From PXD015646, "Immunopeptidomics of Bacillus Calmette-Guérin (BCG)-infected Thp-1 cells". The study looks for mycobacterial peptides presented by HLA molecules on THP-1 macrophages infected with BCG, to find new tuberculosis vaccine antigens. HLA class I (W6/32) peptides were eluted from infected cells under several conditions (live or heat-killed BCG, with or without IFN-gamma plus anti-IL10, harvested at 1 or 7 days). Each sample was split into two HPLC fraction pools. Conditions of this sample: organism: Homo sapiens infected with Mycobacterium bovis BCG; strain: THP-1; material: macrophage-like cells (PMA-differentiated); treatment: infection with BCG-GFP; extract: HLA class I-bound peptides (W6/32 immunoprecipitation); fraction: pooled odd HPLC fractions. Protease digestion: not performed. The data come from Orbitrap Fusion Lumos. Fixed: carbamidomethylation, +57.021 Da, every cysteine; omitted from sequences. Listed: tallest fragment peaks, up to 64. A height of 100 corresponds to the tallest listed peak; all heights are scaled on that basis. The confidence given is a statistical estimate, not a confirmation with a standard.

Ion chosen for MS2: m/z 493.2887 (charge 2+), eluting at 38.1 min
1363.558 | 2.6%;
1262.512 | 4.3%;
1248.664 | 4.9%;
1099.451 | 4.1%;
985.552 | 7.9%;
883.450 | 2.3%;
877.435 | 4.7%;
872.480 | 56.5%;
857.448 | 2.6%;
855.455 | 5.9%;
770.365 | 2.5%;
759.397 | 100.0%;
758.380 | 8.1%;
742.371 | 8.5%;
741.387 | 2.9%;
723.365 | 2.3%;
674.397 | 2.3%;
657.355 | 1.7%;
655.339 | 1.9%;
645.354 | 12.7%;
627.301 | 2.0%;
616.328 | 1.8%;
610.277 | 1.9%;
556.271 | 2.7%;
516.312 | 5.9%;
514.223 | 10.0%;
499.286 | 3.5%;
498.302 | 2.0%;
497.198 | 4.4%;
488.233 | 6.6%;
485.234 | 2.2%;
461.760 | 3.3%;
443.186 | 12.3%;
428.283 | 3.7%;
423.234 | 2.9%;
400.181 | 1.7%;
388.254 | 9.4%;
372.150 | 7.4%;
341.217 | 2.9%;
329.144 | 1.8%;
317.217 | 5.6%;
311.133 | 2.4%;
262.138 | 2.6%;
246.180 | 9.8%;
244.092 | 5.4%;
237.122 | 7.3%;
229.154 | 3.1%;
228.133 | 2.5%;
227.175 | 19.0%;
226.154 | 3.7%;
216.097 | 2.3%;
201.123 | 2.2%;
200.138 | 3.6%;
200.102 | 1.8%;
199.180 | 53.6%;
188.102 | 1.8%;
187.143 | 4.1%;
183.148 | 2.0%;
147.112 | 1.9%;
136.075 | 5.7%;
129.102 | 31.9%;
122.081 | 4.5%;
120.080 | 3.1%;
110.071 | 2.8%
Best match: ILNEQAAKV, 99%
Mods: none; Calculated mass: 984.5604 Da; Error: +2.5 ppm; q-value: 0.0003
Matched peaks: 759.397 y7; 872.480 y8; 199.180 a2; 227.175 b2; 645.354 y6; 443.186 internal NEQA; 246.180 y2; 388.254 y4; 742.371 y7-17; 372.150 internal NEQ; 516.312 y5; 855.455 y8-17; 317.217 y3; 244.092 internal NE; 200.138 internal AK; 499.286 y5-17; 229.154 y2-17; 341.217 b3; 741.387 y7-18; 228.133 internal LN; 311.133 internal EQA-18; 216.097 internal NE-28; 723.365 b7-17; 485.234 internal LNEQ; 200.102 internal QA; 329.144 internal EQA; 400.181 internal EQAA